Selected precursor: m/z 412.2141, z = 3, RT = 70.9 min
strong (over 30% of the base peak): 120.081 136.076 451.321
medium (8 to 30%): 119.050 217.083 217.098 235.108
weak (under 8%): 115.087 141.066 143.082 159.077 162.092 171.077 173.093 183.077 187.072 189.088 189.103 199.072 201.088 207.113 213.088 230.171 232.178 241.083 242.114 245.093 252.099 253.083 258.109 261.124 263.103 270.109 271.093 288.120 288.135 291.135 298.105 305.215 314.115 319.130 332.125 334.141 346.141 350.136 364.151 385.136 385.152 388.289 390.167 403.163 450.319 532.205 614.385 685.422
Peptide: ADFSEAYK[+304.2071] (98%)
Modified residues: a TMTpro tag on K8 | Molecular formula: C50[13C]7H84N10[15N]2O18 | Share of listed intensity explained: 83% | Bond coverage: 5 of 7 | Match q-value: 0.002 | Protein match: 2',3'-cyclic-nucleotide 3'-phosphodiesterase (Cnp, P16330) | Protein positions: 94-101 | Taxon: Mus musculus
Fragment ions:
- imm. F, 120.08
- imm. Y, 136.08
- a2, 159.08
- internal EA-CO, 173.09
- internal EA-H2O, 183.08
- b2, 187.07
- internal SE-CO, 189.09
- internal SE-H2O, 199.07
- internal EA, 201.09
- internal FS-CO, 207.11
- internal SE, 217.08
- internal FS-H2O, 217.10
- internal FS, 235.11
- internal DF, 263.10
- internal SEA-H2O, 270.11
- internal SEA, 288.12
- cleaved tag, 305.22
- internal DFS-H2O, 332.13
- b3, 334.14
- internal FSE-H2O, 346.14
- internal DFS, 350.14
- internal FSE, 364.15
- b4-H2O, 403.16
- y1, 451.32
- b5-H2O, 532.21
- y2, 614.39
- y3, 685.42

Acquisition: The material is from Mus musculus. The study asks whether chronic fluoxetine treatment in young adulthood changes the synaptic proteome of the cerebral cortex in the Ts65Dn Down syndrome mouse model compared with euploid littermates. Male trisomic and euploid mice received fluoxetine or water from 28 to 88 days of age (4 per group), and synaptic fractions were compared by multiplexed quantitative proteomics. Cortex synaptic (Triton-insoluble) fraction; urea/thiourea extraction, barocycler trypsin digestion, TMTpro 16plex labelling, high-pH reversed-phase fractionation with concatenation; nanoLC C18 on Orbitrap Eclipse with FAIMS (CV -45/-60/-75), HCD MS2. Conditions of this sample: strain: Ts65Dn x B6C3F1 offspring; material: cerebral cortex synaptic fraction; extract: Triton-insoluble synaptic fraction. Peptides were generated by digestion with trypsin.